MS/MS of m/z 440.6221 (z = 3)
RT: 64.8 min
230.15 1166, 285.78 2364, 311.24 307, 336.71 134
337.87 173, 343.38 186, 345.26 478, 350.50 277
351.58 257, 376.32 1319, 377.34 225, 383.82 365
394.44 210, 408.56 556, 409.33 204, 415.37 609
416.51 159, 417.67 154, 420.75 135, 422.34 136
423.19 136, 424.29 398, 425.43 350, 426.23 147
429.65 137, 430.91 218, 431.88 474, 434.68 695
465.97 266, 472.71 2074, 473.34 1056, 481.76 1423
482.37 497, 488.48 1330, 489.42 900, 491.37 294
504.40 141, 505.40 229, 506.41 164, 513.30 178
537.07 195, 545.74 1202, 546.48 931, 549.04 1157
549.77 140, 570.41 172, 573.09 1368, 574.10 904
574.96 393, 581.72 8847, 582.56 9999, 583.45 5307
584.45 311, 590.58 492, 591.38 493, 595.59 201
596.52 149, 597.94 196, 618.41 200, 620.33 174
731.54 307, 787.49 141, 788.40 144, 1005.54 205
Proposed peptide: (tmt)-FQILGRK(tmt), probability 0.90
Modified residues: a TMT 6/10/11-plex tag on the N-terminus and a TMT 6/10/11-plex tag on K7; Elemental formula: C56[13C]8H108N14[15N]2O13; Calculated monoisotopic mass: 1318.8491 Da; Share of listed intensity explained: 9%; Bond coverage: 4 of 6; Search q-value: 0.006; Order not fixed by the main ion series: F1-Q2, G5-R6
Interpreted peaks:
mz,ion
376.32,y1
408.56,y5++
505.40,b2
618.41,b3
731.54,b4
472.71,b6++ or y6++

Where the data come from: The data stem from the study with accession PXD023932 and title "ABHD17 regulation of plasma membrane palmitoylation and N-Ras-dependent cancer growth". The sample originates from Homo sapiens. The protease used was trypsin. Fragmentation was done with CID. The fragment scans are low resolution (about ±0.5 m/z).